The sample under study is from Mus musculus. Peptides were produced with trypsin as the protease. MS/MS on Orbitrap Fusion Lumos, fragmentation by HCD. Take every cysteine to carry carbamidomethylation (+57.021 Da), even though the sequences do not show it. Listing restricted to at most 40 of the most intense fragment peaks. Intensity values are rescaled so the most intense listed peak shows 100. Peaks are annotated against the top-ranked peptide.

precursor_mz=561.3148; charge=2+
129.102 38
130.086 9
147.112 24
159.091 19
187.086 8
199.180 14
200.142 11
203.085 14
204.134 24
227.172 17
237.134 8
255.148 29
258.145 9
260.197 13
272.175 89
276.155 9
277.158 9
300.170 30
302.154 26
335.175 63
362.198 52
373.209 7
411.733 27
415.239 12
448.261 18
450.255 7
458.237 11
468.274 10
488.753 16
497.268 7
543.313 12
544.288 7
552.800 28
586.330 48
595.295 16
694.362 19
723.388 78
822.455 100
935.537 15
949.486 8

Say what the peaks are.
y7	822.455
a2	272.175
y6	723.388
y6^2	362.198
y5	586.330
y1-H2O	129.102
b2	300.170
parent-NH3^2	552.800
y7^2	411.733
y1	147.112
immonium W	159.091
y8	935.537
y8^2	468.274
y1-NH3	130.086
y2	276.155
y2-H2O	258.145
internal-VH	237.134
y3	373.209
internal-VHGR	450.255

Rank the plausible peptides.
WIVHGRPEK (0.99)

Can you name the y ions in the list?
y1, y2, y3, y5, y6, y7 and y8.

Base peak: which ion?
Ion y7 is the peak at m/z 822.455: the last 7 residues (VHGRPEK), charge 1+.